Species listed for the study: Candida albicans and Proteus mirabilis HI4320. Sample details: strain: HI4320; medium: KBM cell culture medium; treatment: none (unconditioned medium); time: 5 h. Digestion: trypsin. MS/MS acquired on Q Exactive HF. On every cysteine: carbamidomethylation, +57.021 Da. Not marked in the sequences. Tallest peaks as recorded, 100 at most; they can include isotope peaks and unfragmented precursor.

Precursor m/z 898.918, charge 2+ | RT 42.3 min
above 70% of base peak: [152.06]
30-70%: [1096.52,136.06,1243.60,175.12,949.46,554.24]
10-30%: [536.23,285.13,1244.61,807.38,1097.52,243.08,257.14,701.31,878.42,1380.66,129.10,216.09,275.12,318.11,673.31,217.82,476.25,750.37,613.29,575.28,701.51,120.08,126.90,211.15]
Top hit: EMGVHFFAAGHHATER (0.99)
PTMs: none
Share of listed intensity explained: 69%
Bonds covered: 11 of 15
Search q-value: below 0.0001
Source protein: GTP cyclohydrolase 1 type 2 homolog (PMI0556, B4ESP6)
Residues: 205-220
Order taken from the database: E1-G3, A13-E15
Marked peaks: 175.12 = y1+, 476.25 = y4+, 613.29 = y5+, 750.37 = y6+, 807.38 = y7+, 878.42 = y8+, 949.46 = y9+, 1096.52 = y10+, 1243.60 = y11+, 1380.66 = y12+, 318.11 = b3+, 554.24 = b5+, 701.31 = b6+, 243.08 = b2-H2O+, 536.23 = b5-H2O+, 673.31 = a6+, 257.14 = HF-CO internal, 275.12 = HH internal, 285.13 = HF internal, 120.08 = immonium F, 1097.52 = y10+ isotope, 1244.61 = y11+ isotope